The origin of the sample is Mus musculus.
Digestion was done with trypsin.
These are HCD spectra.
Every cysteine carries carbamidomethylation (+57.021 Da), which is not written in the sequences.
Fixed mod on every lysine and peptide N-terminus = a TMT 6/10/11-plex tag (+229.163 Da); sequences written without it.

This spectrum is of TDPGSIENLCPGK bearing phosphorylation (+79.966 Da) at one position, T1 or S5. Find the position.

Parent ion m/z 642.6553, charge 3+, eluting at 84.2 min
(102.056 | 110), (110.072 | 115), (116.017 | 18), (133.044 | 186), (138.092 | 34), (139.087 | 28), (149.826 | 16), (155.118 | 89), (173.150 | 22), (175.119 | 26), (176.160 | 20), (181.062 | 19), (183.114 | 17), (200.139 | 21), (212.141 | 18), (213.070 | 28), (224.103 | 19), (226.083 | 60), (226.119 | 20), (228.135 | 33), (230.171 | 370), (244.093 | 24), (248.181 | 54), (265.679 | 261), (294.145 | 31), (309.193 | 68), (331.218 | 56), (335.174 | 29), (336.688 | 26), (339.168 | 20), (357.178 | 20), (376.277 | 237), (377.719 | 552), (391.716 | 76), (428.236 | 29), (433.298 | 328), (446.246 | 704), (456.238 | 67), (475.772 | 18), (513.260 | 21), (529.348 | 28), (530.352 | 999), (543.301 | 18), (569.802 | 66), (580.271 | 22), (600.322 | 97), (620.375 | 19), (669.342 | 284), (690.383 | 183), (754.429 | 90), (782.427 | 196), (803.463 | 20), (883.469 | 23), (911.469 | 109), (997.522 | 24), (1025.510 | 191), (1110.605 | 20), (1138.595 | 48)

The observation of b1 at 331.218, b2 at 446.246 and b4 at 600.322 is consistent with S5 and inconsistent with T1. site: S5 | peptide: TDPGS(ph)IENLCPGK.

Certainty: 0.99
Annotation: 376.277 is y1, 433.298 is y2, 530.352 is y3, 265.679 is y3^2, 690.383 is y4, 803.463 is y5, 331.218 is b1, 446.246 is b2, 543.301 is b3, 600.322 is b4, 428.236 is b2-H2O, 669.342 is b5-H3PO4, 782.427 is b6-H3PO4, 911.469 is b7-H3PO4, 1025.510 is b8-H3PO4, 1138.595 is b9-H3PO4, 200.139 is internal NL-CO, 226.083 is internal EN-H2O, 228.135 is internal NL, 244.093 is internal EN, 339.168 is internal IEN-H2O, 357.178 is internal IEN, 102.056 is immonium E, 133.044 is immonium C(cam), 230.171 is tag ion